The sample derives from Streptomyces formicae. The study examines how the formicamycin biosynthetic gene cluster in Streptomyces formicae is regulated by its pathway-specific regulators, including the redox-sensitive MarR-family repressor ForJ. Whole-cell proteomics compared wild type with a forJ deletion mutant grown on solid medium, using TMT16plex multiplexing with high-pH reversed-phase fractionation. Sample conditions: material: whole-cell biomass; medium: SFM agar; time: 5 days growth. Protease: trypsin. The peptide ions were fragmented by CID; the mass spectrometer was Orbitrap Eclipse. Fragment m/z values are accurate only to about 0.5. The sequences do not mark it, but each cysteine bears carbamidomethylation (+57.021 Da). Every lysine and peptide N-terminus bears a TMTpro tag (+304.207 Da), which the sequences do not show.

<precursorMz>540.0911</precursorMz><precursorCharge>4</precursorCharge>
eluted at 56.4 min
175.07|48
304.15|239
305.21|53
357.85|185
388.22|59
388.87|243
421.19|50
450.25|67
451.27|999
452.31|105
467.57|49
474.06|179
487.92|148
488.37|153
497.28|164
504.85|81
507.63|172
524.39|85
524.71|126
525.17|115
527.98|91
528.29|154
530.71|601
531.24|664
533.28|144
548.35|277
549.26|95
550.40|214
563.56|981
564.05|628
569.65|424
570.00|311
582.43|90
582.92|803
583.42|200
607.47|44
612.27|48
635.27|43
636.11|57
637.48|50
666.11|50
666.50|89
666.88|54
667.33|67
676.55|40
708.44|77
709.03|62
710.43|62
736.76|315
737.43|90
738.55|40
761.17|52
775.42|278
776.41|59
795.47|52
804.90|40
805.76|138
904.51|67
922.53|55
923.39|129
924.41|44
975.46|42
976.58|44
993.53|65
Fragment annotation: 451.27 -> y1 | 452.31 -> y1 iso1 | 488.37 -> y7-H2O^2 | 497.28 -> y7^2 | 550.40 -> y2 | 582.92 -> b6^2 | 637.48 -> y3 | 710.43 -> b9^2 | 761.17 -> b10^2 | 976.58 -> y7-NH3 | 993.53 -> y7
First choice: AALTAKPSATSVK 0.99
Modified residues: only the fixed ones
Theoretical neutral mass: 2156.3350 Da
Mass error: +0.1 ppm
Intensity explained: 24%
Bond coverage: 5 of 12
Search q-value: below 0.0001
From protein: Uncharacterized protein (KY5_3090, A0A291Q967)
Residues: 132-144
Neutral mass: 2156.335 Da
Stretches of unproven order: A1-K6, P7-A9